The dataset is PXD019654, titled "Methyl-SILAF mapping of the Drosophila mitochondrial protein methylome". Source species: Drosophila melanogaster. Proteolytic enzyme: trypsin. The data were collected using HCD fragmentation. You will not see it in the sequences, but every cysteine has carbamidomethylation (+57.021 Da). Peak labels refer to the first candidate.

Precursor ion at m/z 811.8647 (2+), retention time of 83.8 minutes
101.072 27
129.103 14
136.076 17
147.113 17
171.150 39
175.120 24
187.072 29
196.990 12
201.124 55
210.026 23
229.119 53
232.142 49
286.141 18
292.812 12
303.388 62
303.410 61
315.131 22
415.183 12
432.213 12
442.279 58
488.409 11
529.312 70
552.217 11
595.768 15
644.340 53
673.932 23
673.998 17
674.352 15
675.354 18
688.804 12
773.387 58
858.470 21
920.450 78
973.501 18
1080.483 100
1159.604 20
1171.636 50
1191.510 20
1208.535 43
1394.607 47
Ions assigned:
- 101.072: immonium Q
- 175.120: y1
- 187.072: internal EG
- 201.124: a2
- 229.119: b2
- 232.142: y2
- 286.141: b3
- 315.131: internal GEQ
- 415.183: b4
- 442.279: y4
- 529.312: y5
- 595.768: y10-H2O++
- 644.340: y6
- 688.804: y12-H2O++
- 773.387: y7
- 920.450: y8
- 1080.483: y9
- 1191.510: y10-NH3
- 1208.535: y10
- 1394.607: y12
Matches:
- VEGEQCFEDSPIGR	99%
Modified residues: only the fixed ones; Bond coverage: 11 of 13; From protein: Phosphoenolpyruvate carboxykinase [GTP] (Pepck2, Q7JXB5); Protein positions: 560-573; Taxon: Drosophila melanogaster; Measured neutral mass: 1621.715 Da; Residues whose order the peaks leave open: V1-E2, P11-I12